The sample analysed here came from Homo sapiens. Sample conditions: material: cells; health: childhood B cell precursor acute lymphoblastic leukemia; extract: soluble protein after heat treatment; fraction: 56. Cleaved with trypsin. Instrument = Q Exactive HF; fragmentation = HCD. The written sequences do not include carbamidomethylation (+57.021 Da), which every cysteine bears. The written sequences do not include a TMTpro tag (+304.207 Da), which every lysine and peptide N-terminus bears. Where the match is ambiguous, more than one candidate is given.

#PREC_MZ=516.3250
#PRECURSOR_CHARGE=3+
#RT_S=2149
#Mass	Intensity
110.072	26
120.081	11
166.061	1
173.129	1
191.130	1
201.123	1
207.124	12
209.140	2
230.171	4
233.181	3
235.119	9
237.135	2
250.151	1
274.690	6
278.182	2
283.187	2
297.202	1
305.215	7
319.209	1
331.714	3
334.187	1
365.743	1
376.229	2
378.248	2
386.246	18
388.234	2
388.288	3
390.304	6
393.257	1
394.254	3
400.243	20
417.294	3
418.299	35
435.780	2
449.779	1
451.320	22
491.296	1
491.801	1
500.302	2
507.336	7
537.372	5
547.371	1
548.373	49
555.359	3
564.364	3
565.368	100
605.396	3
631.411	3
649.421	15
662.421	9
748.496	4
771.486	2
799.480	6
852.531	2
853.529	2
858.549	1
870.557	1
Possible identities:
1. LFPHVTPK - almost certain
PTMs: only the fixed ones
Chemical formula: C62[13C]14H121N13[15N]4O16
Theoretical neutral mass: 1545.9528 Da
Matched intensity: 82%
Backbone bonds with an ion: 7 of 7
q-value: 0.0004
From protein: Ceramide transfer protein (CERT1, Q9Y5P4)
Protein's organism: Homo sapiens
Order not shown by the fragments: none
Fragment annotation: [(451.320, "y1"), (548.373, "y2"), (274.690, "y2++"), (649.421, "y3"), (748.496, "y4"), (491.801, "y6++"), (418.299, "b1"), (565.368, "b2"), (662.421, "b3"), (799.480, "b4"), (400.243, "b4++"), (449.779, "b5++"), (500.302, "b6++"), (631.411, "y3-H2O"), (365.743, "y4-H2O++"), (491.296, "b6-H2O++"), (390.304, "a1"), (537.372, "a2"), (771.486, "a4"), (173.129, "VT-CO internal"), (201.123, "VT internal"), (207.124, "PH-CO internal"), (209.140, "HV-CO internal"), (235.119, "PH internal"), (237.135, "HV internal"), (334.187, "PHV internal"), (110.072, "H immonium"), (120.081, "F immonium"), (305.215, "whole tag")]